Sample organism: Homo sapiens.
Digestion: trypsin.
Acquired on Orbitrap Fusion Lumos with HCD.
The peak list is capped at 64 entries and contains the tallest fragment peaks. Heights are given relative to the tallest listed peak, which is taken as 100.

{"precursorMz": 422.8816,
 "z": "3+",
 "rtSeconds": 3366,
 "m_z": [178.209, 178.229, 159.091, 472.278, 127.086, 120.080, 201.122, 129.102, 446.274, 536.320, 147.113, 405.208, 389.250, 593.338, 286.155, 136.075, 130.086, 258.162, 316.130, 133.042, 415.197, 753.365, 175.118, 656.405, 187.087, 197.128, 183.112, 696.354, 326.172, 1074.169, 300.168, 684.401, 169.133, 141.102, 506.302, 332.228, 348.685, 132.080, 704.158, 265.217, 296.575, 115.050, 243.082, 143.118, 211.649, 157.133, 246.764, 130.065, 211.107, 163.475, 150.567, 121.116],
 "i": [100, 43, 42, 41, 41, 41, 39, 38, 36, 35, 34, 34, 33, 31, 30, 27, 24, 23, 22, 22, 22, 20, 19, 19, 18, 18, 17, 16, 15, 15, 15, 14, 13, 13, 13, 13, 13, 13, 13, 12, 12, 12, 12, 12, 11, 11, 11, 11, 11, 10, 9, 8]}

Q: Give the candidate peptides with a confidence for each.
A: VWEVC(cam)FGK(gg)K (confidence 0.99)

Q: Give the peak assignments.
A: imm(W) 159.091, imm(F) 120.080, y1-H2O 129.102, y3 446.274, y1 147.113, y2 389.250, y4 593.338, b2 286.155, y1-NH3 130.086, a2 258.162, imm(C(cam)) 133.042, b3 415.197, y5 753.365

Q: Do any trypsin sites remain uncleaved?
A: Missed sites: 0.